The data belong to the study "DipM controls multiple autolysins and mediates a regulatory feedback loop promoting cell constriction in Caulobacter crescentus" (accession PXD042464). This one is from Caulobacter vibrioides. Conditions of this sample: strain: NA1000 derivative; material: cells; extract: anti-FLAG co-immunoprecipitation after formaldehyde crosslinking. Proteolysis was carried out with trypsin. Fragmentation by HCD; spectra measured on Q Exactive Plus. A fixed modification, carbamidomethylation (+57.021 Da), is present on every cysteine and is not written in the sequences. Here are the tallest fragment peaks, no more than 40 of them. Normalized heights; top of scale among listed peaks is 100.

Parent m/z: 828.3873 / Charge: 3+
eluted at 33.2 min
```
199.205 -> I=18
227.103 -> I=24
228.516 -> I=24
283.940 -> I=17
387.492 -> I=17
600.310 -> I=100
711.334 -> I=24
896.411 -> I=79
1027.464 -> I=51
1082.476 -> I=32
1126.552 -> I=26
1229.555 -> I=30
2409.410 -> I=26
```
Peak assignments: 227.103 is int. PE | 600.310 is b5+ | 711.334 is y7+ | 896.411 is y10+ | 1082.476 is y12+ | 1126.552 is b10+ | 1229.555 is y13+
Assignment: RSELNPESNVQFGEGGAGTFSDGK
Probability: 90%
Mods: none
Monoisotopic mass: 2482.1361 Da
Mass error: +1.6 ppm
Explained intensity: 67%
Cleavages seen: 6 of 23
Source protein: FAD-dependent dehydrogenase (CCNA_01490, A0A0H3C7H0)
Protein positions: 145-168
Protein's organism: Caulobacter vibrioides